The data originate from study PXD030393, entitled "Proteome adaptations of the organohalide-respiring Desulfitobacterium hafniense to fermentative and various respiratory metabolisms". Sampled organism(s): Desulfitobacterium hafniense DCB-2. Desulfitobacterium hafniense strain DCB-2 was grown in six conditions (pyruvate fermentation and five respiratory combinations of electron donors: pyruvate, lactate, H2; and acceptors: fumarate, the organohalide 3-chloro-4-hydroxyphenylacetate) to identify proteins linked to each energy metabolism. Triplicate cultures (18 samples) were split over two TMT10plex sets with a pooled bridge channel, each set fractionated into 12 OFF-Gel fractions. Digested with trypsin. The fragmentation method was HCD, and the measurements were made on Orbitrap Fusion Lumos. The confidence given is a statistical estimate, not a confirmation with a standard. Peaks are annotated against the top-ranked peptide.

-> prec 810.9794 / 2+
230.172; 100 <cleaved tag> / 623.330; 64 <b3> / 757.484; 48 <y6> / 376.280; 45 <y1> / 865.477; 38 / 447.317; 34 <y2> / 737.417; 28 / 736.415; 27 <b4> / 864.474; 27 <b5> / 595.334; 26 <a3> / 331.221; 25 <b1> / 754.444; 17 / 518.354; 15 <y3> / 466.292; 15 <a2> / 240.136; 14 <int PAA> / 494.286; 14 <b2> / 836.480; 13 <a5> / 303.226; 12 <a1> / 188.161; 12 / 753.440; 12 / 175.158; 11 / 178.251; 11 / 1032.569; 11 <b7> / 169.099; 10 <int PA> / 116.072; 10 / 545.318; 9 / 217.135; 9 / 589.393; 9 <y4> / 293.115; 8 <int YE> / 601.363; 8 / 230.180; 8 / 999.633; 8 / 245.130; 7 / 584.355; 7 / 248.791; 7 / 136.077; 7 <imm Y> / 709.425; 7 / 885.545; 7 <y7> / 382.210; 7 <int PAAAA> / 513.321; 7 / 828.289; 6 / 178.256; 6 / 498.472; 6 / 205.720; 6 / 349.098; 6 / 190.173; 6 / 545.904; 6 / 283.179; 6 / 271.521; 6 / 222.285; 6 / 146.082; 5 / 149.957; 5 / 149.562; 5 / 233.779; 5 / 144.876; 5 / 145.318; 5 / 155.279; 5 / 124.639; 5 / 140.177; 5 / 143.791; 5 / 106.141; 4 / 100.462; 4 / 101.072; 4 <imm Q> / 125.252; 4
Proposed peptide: (tmt)-TYELQPAAAAK(tmt)
Match probability: 99%
Mods: a TMT 6/10/11-plex tag on the N-terminus and a TMT 6/10/11-plex tag on K11
Theoretical neutral mass: 1619.9289 Da
Matched intensity: 62%
Bond coverage: 9 of 10
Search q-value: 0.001
From protein: NADH:flavin oxidoreductase/NADH oxidase (Dhaf_1659, B8FPP1)
Position in protein: 480-490
Taxon: Desulfitobacterium hafniense
Observed mass: 1619.944 Da
Residues whose order the peaks leave open: P6-A7